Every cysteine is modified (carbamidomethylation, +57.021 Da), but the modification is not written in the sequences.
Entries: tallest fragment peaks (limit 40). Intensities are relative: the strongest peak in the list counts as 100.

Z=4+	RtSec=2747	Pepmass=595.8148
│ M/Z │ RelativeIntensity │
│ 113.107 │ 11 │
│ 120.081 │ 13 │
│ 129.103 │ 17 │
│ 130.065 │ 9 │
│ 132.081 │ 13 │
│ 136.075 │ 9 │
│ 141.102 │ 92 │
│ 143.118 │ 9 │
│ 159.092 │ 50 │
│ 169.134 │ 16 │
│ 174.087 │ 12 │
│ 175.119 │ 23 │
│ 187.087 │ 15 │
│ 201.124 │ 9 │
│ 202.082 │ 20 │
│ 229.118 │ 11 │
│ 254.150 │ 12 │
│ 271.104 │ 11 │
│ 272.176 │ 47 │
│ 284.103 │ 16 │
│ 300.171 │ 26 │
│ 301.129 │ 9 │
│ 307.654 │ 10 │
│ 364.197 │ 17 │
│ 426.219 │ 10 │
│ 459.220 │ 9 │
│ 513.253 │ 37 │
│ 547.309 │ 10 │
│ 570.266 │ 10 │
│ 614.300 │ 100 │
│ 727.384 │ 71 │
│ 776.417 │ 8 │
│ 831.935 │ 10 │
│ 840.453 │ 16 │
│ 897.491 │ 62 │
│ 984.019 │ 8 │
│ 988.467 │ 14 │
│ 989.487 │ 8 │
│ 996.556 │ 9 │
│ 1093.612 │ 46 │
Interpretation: IWNSSLQSNKEPVGILTSNHR
Match confidence: very strong, 99%
Share of listed intensity explained: 69%; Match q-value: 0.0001; Organism: Mus musculus; Precursor neutral mass: 2379.230 Da
Annotated peaks:
175.119  y1+ +R
426.219  y3+ +NH
513.253  y4+ +S
614.300  y5+ +T
307.654  y5++
727.384  y6+ +L
364.197  y6++
897.491  y8+ +GI
996.556  y9+ +V
1093.612  y10+ +P
547.309  y10++
776.417  y14++
984.019  y18++
300.171  b2+ +IW
831.935  y15-NH3++
570.266  b5-H2O+
272.176  a2+
174.087  int(NS-CO)
201.124  int(SL)
202.082  int(NS)
254.150  int(PVG)
301.129  int(WN)
459.220  int(SNKE)
159.092  imm. W

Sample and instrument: organism=Mus musculus. Conditions of this sample: strain: PWK/PhJ; material: heart. The protease used was trypsin. Fragmentation by HCD; spectra measured on Orbitrap Exploris 480.